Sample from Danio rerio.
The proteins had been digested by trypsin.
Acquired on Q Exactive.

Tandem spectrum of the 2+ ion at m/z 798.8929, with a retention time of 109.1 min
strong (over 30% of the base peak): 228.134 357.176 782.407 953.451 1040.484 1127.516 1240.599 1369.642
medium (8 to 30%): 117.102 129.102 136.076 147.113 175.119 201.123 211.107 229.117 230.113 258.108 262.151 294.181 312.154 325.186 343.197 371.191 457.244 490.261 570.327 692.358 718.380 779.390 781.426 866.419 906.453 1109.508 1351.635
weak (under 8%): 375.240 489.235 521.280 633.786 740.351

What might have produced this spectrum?
VQELSSSSSSTELSR
How sure: 99%

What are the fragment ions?
175.119 = y1 | 201.123 = int. LS | 211.107 = b2-NH3 | 228.134 = b2 | 230.113 = int. QE-CO | 258.108 = int. QE | 262.151 = y2 | 357.176 = b3 | 371.191 = int. QEL | 692.358 = y6 | 740.351 = y14-H2O(2+) | 779.390 = y7 | 866.419 = y8 | 953.451 = y9 | 1040.484 = y10 | 1109.508 = y11-H2O | 1127.516 = y11 | 1240.599 = y12 | 1351.635 = y13-H2O | 1369.642 = y13

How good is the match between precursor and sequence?
Taking 798.8892 as the calculated m/z, the error equals +4.6 ppm.

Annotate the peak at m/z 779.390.
The ion observed at m/z 779.390 is y7. It represents the last 7 residues (SSTELSR), charge 1+.